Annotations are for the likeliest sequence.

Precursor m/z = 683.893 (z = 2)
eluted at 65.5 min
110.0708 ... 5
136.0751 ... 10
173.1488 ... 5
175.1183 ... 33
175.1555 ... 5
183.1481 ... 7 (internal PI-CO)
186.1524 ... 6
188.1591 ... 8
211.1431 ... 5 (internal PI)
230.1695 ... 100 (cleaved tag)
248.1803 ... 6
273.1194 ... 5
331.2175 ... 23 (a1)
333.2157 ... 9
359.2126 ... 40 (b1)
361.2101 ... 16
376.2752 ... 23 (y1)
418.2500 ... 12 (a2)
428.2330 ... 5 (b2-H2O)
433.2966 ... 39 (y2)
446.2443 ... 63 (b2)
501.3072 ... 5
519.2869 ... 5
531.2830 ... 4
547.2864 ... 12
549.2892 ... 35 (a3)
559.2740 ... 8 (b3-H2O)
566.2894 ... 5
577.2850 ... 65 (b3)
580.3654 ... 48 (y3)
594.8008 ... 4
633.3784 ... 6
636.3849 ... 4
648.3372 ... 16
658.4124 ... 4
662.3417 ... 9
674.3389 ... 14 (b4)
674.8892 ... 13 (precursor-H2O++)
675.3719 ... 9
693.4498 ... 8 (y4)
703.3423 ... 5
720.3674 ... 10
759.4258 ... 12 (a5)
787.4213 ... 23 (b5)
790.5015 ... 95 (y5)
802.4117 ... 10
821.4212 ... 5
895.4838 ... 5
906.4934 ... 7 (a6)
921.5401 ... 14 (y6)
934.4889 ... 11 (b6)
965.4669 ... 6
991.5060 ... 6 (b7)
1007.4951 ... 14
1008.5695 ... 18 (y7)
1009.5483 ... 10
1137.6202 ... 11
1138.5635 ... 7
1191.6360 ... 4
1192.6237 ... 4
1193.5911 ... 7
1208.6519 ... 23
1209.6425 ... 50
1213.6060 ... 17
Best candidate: [TMT6plex]-ESMPIFGK[TMT6plex] (99%)
Monoisotopic mass: 1365.7732 Da
Matched intensity: 64%
From protein: Cell surface hyaluronidase (Cemip2, Q5FWI3)
Location: 212-219
Taxon: Mus musculus

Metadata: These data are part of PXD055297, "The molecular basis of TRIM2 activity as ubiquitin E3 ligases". The study covers Homo sapiens and Mus musculus. The study identifies ubiquitination substrates of the E3 ligase TRIM2 with ubiquitin-specific proximity labelling and TMT proteomics in transfected HEK293-T cells, maps TMEM106B ubiquitination sites and interactors, and profiles the full proteome of wild type versus TRIM2/TRIM3 double knockout mouse stem cell-derived neurons. The sample: method: TMT isobaric labelling, high pH reversed-phase fractionation, nanoLC-MS/MS DDA; fraction: fraction 3. The peptides come from proteins digested with trypsin. For these spectra the fragmentation method was HCD.